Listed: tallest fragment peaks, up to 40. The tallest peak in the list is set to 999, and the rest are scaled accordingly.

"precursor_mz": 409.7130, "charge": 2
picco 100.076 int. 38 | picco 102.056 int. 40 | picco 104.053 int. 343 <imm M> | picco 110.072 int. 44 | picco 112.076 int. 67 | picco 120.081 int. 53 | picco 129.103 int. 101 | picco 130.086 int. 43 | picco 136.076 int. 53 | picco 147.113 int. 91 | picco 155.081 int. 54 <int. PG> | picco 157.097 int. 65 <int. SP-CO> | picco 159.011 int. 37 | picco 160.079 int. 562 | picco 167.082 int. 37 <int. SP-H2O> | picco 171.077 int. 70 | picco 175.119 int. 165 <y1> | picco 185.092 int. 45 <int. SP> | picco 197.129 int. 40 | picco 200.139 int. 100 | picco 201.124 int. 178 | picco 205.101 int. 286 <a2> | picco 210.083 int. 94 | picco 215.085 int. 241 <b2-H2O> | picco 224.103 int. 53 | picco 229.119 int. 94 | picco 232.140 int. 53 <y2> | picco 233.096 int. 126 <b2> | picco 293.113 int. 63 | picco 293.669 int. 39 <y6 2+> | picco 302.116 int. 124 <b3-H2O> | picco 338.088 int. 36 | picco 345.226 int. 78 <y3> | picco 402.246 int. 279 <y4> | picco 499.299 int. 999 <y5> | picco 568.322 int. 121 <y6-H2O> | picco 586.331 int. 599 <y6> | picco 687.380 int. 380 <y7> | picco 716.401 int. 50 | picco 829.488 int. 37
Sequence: MTSPGIGR - 99%
Modified residues: none
Theoretical neutral mass: 817.4116 Da
Precursor error: -0.2 ppm
Intensity explained: 67%
Bond coverage: 7 of 7
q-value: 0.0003
Protein: Uncharacterized protein YnbB (ynbB, P94479)
Position in protein: 261-268
Precursor neutral mass: 817.411 Da
Residues whose order the peaks leave open: none

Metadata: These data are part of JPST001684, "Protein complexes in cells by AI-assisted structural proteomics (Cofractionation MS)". Sample origin: Bacillus subtilis subsp. subtilis str. 168. Sample details: strain: 168. The enzyme used for digestion was trypsin. Instrument for these spectra: Q Exactive.